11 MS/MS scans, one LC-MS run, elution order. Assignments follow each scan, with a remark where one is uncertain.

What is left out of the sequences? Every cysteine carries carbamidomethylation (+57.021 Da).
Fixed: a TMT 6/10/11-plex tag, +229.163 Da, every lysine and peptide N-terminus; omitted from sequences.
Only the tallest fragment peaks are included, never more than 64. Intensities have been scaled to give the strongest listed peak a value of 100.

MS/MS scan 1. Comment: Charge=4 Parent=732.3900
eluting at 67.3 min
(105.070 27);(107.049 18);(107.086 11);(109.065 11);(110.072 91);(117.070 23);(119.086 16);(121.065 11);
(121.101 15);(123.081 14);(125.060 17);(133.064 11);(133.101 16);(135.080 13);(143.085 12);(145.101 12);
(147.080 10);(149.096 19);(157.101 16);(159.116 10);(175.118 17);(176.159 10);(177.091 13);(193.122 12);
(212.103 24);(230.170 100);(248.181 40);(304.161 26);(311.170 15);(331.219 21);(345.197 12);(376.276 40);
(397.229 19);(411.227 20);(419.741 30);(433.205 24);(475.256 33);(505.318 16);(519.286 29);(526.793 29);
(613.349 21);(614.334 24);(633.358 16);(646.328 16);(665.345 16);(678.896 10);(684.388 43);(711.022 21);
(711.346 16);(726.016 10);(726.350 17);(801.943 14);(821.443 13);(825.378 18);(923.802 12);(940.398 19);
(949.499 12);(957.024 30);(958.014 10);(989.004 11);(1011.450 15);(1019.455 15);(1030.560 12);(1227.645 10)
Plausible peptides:
  TPGQAHQPNVYVLPPSRDEM(ox)SK as its M+1 isotope	70%
  TPGQAHQPNVYVLP(ox)PSRDEMSK as its M+1 isotope	10%
  TPGQAHQPNVYVLPP(ox)SRDEMSK as its M+1 isotope	10%
What each peak is for the leading candidate:
ion	m/z
y1	376.276
y9^2	646.328
b1	331.219
b4	613.349
b5	684.388
b6	821.443
b6^2	411.227
b7	949.499
b7^2	475.256
y9-CH4SO	1227.645
int. PNV	311.170
immonium H	110.072
cleaved tag	230.170

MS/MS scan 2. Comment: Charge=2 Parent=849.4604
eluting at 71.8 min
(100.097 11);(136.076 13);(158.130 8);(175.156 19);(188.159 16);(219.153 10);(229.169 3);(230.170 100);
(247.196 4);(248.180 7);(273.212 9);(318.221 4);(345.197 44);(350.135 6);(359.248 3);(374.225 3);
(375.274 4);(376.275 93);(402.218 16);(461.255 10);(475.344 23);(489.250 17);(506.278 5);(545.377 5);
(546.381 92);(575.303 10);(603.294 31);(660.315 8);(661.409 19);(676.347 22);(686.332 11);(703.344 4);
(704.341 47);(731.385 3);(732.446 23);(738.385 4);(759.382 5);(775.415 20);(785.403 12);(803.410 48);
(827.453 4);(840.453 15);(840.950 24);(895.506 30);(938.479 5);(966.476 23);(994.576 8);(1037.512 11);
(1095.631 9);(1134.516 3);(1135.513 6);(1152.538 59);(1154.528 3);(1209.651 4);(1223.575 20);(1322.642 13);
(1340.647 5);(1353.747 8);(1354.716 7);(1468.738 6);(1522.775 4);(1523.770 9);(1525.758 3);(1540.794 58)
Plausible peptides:
  DGRSTGYADAVK	90%
What each peak is:
ion	m/z
y1	376.275
y2	475.344
y3	546.381
y4	661.409
y5	732.446
y6	895.506
y11	1353.747
b1	345.197
b2	402.218
b6	803.410
b7	966.476
b8	1037.512
b9	1152.538
b10	1223.575
b11	1322.642
y1-NH3	359.248
b6-H2O	785.403
b9-NH3	1135.513
b10-H2O^2	603.294
a2	374.225
prec-H2O^2	840.453
prec-NH3^2	840.950
int. YAD	350.135
immonium Y	136.076
cleaved tag	230.170

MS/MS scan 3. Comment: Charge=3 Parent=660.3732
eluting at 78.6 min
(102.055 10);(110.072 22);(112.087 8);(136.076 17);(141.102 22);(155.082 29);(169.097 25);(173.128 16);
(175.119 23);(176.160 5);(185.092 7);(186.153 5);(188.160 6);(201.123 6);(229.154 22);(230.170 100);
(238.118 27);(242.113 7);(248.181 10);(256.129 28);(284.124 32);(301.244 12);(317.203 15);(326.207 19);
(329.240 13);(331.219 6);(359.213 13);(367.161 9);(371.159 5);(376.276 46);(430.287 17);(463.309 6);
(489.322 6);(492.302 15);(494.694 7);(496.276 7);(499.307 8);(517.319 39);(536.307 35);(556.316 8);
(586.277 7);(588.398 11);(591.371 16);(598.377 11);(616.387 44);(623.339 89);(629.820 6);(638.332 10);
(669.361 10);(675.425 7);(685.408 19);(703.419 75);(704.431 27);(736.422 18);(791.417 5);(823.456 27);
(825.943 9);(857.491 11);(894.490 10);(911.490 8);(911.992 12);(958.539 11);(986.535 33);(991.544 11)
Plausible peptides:
  VYVLPPSRDEMSK	70%
  something unlisted	30%
What each peak is:
ion	m/z
y1	376.276
y2	463.309
y9^2	638.332
y12^2	825.943
b1	329.240
b2	492.302
b3	591.371
y9-NH3^2	629.820
a1	301.244
immonium E	102.055
immonium R-NH3	112.087
immonium Y	136.076
cleaved tag	230.170

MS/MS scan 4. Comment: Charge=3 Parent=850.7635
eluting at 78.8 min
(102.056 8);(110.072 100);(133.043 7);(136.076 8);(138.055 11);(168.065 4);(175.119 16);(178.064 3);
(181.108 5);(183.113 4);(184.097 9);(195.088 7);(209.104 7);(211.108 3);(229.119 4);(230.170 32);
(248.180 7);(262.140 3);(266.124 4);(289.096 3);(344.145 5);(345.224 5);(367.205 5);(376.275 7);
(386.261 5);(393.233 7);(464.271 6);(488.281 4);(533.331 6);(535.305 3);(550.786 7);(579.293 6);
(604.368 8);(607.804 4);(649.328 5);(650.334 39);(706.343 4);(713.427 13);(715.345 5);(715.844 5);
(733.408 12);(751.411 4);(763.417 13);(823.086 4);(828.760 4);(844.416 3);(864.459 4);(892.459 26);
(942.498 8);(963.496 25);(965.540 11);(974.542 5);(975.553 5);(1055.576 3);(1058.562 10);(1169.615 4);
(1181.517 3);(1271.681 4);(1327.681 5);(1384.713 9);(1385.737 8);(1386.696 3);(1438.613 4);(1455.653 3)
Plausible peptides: none found

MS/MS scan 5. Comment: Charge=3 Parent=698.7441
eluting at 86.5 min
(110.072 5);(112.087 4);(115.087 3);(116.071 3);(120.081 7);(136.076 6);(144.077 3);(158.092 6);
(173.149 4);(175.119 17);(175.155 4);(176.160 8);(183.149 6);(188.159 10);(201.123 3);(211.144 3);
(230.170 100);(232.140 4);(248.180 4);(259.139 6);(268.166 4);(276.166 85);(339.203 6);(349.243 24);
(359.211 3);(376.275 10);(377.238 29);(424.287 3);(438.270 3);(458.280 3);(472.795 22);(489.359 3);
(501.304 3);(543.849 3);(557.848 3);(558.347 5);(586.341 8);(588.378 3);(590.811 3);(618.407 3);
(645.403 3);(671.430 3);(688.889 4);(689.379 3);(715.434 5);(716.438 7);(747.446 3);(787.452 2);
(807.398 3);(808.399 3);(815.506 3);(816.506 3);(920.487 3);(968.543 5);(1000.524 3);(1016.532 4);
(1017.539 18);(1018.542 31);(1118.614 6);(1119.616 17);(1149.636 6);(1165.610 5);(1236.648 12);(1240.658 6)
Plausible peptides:
  LKEN(deam)GLTMEELK as its M+1 isotope	45%
  something unlisted	55%
What each peak is:
ion	m/z
y1	376.275
y2	489.359
y3	618.407
y4	747.446
y8	1149.636
b4^2	472.795
b5^2	501.304
b6^2	557.848
cleaved tag	230.170
b6^2 13C	558.347

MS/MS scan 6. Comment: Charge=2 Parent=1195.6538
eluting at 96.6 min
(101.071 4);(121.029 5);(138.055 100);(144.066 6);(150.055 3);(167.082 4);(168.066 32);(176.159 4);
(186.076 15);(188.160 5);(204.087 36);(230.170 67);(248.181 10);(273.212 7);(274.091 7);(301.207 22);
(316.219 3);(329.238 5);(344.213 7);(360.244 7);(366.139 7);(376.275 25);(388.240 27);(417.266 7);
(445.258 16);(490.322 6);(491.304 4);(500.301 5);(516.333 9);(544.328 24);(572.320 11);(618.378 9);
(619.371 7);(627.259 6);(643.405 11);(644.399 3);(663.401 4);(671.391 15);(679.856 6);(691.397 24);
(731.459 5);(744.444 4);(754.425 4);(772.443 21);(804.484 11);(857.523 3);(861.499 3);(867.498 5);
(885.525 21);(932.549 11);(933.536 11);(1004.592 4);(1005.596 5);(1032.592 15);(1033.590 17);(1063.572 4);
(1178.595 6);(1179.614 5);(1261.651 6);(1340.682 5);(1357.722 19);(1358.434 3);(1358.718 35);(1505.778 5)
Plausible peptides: no peptide assigned

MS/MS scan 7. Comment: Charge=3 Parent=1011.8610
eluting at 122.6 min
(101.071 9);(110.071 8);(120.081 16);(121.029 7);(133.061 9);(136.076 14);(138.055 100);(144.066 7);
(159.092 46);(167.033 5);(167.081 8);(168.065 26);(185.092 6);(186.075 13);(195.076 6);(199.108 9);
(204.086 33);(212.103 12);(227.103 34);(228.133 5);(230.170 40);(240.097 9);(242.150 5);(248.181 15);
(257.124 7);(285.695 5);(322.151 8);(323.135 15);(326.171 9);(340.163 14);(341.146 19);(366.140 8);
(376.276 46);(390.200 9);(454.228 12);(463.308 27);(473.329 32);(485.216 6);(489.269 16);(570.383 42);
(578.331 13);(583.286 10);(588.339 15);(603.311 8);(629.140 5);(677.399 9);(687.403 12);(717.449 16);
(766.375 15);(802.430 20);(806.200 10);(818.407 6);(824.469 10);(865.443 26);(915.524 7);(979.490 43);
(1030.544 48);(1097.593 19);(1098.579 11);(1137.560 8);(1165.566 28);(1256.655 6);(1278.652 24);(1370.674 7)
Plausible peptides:
  CVVVDLDPENPEVQISWFVDSK	99%
What each peak is:
ion	m/z
y1	376.276
y2	463.308
y3	578.331
y4	677.399
y5	824.469
y7	1097.593
b1	390.200
b2	489.269
b3	588.339
b4	687.403
b5	802.430
b6	915.524
b7	1030.544
b9	1256.655
b10	1370.674
y18-NH3^2	1165.566
int. PEN-H2O	323.135
int. LDP	326.171
int. PEN	341.146
int. PEVQ	454.228
immonium Q	101.071
immonium F	120.081
immonium W	159.092
cleaved tag	230.170

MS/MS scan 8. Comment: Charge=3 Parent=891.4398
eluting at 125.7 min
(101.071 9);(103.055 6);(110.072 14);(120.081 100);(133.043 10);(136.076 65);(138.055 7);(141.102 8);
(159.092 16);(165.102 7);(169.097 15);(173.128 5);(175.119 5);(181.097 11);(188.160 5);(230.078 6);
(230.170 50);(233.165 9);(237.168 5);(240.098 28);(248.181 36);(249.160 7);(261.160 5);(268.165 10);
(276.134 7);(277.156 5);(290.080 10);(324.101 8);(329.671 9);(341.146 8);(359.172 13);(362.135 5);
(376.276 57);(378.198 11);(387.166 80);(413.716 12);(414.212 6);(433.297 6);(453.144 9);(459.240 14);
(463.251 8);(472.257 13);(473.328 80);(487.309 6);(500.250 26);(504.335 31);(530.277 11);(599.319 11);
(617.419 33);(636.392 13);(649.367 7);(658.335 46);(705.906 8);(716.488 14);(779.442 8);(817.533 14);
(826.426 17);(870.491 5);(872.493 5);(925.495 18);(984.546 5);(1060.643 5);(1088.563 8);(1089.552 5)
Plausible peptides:
  NDAQPAVYLFQPSPDQLHTGSAS	65%
  something unlisted	35%
What each peak is:
ion	m/z
b2	459.240
b3	530.277
b4	658.335
b6	826.426
b7	925.495
b8	1088.563
int. PAV	268.165
int. PDQ	341.146
immonium Q	101.071
immonium H	110.072
immonium F	120.081
immonium Y	136.076
cleaved tag	230.170

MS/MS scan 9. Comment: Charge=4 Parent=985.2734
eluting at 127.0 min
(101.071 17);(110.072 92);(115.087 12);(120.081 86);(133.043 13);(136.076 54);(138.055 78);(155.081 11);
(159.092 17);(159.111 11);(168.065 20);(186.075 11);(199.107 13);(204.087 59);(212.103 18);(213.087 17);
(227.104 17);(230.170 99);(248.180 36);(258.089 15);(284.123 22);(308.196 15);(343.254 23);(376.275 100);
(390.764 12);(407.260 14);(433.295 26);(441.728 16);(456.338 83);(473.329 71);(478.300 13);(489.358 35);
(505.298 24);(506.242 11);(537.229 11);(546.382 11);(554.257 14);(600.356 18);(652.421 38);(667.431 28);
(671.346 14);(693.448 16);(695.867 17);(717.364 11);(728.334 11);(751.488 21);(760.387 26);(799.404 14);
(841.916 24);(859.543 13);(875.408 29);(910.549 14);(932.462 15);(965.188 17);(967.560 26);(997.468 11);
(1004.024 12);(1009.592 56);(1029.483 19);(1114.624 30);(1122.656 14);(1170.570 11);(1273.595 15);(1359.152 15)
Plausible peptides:
  LLPNLNDIVAVGPEHFYATNDHYFTDVYLK as its M+1 isotope	85%
  something unlisted	15%
What each peak is:
ion	m/z
y1	376.275
y2	489.358
y3	652.421
y4	751.488
y6	967.560
y7	1114.624
y19^2	1273.595
b1	343.254
b2	456.338
b4	667.431
b7	1009.592
b8	1122.656
int. GP	155.081
int. PE-CO	199.107
int. PN	212.103
int. PE	227.104
int. GPE	284.123
int. PNLND	554.257
immonium H	110.072
immonium F	120.081
immonium Y	136.076
cleaved tag	230.170

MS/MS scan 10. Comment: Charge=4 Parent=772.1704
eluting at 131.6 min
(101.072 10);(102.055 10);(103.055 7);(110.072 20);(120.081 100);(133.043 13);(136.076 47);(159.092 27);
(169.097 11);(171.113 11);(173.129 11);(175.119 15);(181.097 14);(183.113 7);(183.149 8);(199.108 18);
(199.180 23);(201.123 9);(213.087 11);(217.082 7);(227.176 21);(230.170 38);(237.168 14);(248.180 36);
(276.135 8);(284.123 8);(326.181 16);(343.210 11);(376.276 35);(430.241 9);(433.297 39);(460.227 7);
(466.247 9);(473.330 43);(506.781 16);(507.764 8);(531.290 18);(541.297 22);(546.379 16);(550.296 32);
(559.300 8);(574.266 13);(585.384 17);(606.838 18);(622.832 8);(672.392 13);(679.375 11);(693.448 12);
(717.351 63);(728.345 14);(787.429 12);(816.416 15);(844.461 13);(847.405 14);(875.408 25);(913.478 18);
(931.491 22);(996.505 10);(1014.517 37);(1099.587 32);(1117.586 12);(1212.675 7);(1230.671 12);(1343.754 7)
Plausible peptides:
  ELLSDGSVSLIILLTDGDPTVGETSPAR as its M+1 isotope	99%
What each peak is:
ion	m/z
y1	175.119
y3	343.210
y4	430.241
y5	531.290
y7	717.351
y8	816.416
y10	1014.517
y10^2	507.764
b3	585.384
b5	787.429
b6	844.461
b7	931.491
b9	1117.586
b10	1230.671
b11	1343.754
y3-NH3	326.181
y10-H2O	996.505
b7-H2O	913.478
b9-H2O	1099.587
b10-H2O	1212.675
immonium E	102.055
cleaved tag	230.170

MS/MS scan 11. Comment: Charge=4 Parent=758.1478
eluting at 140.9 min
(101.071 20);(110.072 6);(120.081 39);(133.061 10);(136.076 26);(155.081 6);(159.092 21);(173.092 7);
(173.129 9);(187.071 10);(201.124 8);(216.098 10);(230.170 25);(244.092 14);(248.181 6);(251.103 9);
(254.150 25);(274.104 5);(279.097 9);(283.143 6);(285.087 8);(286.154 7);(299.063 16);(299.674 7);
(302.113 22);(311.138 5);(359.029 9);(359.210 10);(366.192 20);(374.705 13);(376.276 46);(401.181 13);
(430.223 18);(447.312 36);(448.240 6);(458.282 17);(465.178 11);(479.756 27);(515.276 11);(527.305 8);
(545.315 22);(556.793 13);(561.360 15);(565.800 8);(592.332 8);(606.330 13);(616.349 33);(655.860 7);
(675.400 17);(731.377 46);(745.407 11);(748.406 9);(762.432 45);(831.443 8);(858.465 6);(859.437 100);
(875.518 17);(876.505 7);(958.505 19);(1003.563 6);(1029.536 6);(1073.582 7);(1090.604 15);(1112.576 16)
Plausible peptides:
  EVSADQVATVVWDYFSQLSNNAK	99%
What each peak is:
ion	m/z
y1	376.276
y2	447.312
y3	561.360
y4	675.400
y5	762.432
y6	875.518
y7	1003.563
y8	1090.604
b1	359.210
b2	458.282
b3	545.315
b4	616.349
b5	731.377
b6	859.437
b7	958.505
b8	1029.536
y5-NH3	745.407
y8-NH3	1073.582
b3-H2O	527.305
b9-H2O	1112.576
a6	831.443
int. AT-H2O	155.081
int. AT	173.092
int. TV-CO	173.129
int. AD	187.071
int. TV	201.124
int. SQ	216.098
int. DQ	244.092
int. DY-CO	251.103
int. SAD	274.104
int. DY	279.097
int. YF-CO	283.143
int. VW	286.154
int. WD	302.113
int. YF	311.138
int. VWD	401.181
int. WDY	465.178
immonium Q	101.071
immonium F	120.081
immonium Y	136.076
immonium W	159.092
cleaved tag	230.170

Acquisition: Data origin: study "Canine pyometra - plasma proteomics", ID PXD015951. Sample species: Canis lupus familiaris. Lithium-heparin plasma; BCA, reduction (DTT), alkylation (IAA), acetone precipitation, trypsin digestion; TMT sixplex labelling with pooled internal standard at 126; nanoLC C18 50 cm, 120 min gradient; Q Exactive Plus DDA Top8 positive mode, HCD. The digest was prepared with trypsin. Instrument: Q Exactive Plus.